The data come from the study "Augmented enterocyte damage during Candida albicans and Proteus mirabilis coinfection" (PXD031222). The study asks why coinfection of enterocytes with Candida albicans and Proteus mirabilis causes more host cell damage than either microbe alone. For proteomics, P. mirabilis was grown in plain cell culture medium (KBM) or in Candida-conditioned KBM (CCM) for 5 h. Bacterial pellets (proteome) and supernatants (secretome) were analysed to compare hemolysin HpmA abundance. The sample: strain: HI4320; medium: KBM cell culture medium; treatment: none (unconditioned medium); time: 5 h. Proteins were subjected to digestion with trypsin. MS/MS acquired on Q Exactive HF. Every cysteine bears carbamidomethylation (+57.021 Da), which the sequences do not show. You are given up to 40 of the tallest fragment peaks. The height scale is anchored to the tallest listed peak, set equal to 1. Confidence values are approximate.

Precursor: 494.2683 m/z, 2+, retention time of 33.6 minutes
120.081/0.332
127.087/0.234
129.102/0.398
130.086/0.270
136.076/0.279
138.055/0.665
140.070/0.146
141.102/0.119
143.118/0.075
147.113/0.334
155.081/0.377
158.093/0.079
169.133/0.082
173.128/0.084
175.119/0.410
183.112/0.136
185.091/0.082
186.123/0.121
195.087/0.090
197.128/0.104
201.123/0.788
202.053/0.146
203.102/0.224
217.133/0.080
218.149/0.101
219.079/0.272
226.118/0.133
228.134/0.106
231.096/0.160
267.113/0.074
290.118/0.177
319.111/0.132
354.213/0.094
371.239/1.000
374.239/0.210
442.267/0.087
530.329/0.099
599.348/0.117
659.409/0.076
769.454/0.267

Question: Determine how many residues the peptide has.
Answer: 9 residues long.

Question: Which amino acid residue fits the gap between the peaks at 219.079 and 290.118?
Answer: Spacing 71.039 -> alanine (A), residue mass 71.037.

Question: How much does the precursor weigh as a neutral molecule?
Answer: It comes to 986.522 Da, via (m/z − 1.00728) × 2.

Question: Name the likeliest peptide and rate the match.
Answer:
* AM[+15.9949]AVIDPVR (0.99)

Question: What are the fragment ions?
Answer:
b2-CH4SO	155.081
y1-NH3	158.093
y1	175.119
b2	219.079
b3-CH4SO	226.118
b3	290.118
y3-NH3	354.213
y3	371.239
y5	599.348
y7	769.454

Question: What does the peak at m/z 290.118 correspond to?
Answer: The peak at m/z 290.118 is b3: the first 3 residues (AMA), charge 1+.

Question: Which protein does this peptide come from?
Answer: Glutamine--tRNA ligase (glnS, B4EV71, Proteus mirabilis), residues 343 to 351.

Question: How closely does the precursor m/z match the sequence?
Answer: A theoretical m/z of 494.2682 puts the error at +0.1 ppm.